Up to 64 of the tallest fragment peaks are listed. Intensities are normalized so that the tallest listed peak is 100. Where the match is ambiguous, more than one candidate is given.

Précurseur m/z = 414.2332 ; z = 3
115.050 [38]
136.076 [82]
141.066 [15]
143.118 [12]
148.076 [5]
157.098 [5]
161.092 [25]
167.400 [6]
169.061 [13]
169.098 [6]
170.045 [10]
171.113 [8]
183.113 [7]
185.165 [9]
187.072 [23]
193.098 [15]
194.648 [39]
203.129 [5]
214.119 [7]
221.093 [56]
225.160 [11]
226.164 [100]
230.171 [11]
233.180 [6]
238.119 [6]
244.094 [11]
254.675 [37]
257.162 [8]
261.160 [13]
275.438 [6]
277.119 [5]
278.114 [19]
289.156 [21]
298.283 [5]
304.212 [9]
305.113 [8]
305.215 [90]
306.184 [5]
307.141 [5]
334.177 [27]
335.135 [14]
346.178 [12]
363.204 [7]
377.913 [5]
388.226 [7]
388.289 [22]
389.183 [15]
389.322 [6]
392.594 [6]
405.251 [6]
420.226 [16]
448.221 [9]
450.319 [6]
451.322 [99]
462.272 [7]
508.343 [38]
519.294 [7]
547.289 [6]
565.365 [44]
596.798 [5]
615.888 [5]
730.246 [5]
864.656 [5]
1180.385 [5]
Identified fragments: 115.050 internal GG; 136.076 Imm-Y; 143.118 internal GL-CO; 157.098 internal VG; 169.061 internal GE-H2O; 171.113 internal GL; 187.072 internal GE; 193.098 a2; 214.119 internal VGG; 221.093 b2; 226.164 y1++; 244.094 internal GGE; 254.675 y2++; 305.215 cleaved tag; 306.184 a3; 334.177 b3; 451.322 y1; 508.343 y2; 519.294 a6; 547.289 b6; 565.365 y3
Sequence: YGLVGGEGGK[TMTpro]
How sure: secure, 99%
Competing matches: none in contention
Error: -0.5 ppm
Bond coverage: 6 of 9
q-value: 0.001
Protein match: Tenascin-R (Tnr, Q8BYI9)
Neutral mass: 1239.678 Da
Stretches of unproven order: Y1-G2, V4-G6

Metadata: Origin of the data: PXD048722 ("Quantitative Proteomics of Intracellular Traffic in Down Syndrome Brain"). Source organism: Mus musculus. Conditions of this sample: strain: Ts65Dn x B6C3F1 offspring; material: cerebral cortex synaptic fraction; extract: Triton-insoluble synaptic fraction. The peptides result from digestion with trypsin. Which instrument? Orbitrap Fusion.